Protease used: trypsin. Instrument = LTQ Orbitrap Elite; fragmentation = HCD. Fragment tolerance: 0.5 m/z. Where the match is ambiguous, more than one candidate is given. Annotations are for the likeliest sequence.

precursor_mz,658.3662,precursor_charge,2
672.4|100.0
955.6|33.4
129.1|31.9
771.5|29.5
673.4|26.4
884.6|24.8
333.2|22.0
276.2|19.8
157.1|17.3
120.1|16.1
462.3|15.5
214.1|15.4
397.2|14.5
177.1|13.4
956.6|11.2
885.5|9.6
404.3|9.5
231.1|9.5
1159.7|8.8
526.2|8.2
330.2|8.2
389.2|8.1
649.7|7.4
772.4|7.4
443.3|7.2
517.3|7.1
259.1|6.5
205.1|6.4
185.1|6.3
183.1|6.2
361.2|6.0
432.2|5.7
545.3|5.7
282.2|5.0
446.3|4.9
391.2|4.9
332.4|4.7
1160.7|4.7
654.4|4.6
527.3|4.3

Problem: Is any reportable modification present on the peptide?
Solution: No, nothing to report.

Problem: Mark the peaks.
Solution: y(2) +EK at 276.2, y(3) +D at 391.2, y(4) +A at 462.3, y(6) +PI at 672.4, y(7) +V at 771.5, y(8) +L at 884.6, y(9) +A at 955.6, y(11) +GF at 1159.7, b(2) +GV at 157.1, b(3) +G at 214.1, b(4) +F at 361.2, b(5) +A at 432.2, b(6) +L at 545.3, y(2)-NH3 at 259.1, y(6)-H2O at 654.4, a(2) at 129.1, a(4) at 333.2, a(5) at 404.3, a(6) at 517.3, Imm-F at 120.1, y(6) isotope at 673.4, y(7) isotope at 772.4, y(8) isotope at 885.5, y(9) isotope at 956.6, y(11) isotope at 1160.7

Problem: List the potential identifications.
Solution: GVGFALVPIADEK (very strong, 99%)